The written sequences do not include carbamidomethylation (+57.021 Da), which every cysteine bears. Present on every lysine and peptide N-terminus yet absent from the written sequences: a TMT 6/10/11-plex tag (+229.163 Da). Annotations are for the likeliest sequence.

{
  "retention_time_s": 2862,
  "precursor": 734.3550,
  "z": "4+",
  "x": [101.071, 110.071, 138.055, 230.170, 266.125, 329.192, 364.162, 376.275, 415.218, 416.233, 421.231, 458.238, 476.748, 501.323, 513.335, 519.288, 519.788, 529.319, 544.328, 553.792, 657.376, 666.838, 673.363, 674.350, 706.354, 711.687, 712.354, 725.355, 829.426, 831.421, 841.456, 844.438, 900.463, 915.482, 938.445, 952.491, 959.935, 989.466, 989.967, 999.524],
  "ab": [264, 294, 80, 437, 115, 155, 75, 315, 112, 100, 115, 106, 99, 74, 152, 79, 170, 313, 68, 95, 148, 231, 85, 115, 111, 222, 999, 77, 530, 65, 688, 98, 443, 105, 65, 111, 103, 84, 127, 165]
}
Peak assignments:
mz,ion
376.28,y1 +K
513.34,y2 +H
673.36,y3 +C
841.46,y5 +PA
421.23,y5^2
553.79,y7^2 +HQ
666.84,y9^2 +PE
829.43,b6
952.49,y6-NH3
476.75,y6-NH3^2
364.16,int PEH
101.07,imm(Q)
110.07,imm(H)
230.17,cleaved tag
Rank 1: GDAVQETDAPHHDPEHQPACHK, probability 90%
Mods: only the fixed ones
Elemental formula: C118[13C]8H190N36[15N]2O41S
Calculated mass: 2933.3880 Da
Error: +1.0 ppm
Explained intensity: 45%
Bond coverage: 7 of 21
Measured neutral mass: 2933.391 Da
Termini: one end was not made by the enzyme

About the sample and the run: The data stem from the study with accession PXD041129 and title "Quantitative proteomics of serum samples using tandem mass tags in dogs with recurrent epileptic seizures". The sample comes from Canis lupus. The sample: material: serum. The proteins underwent trypsin digestion. Acquired on Q Exactive.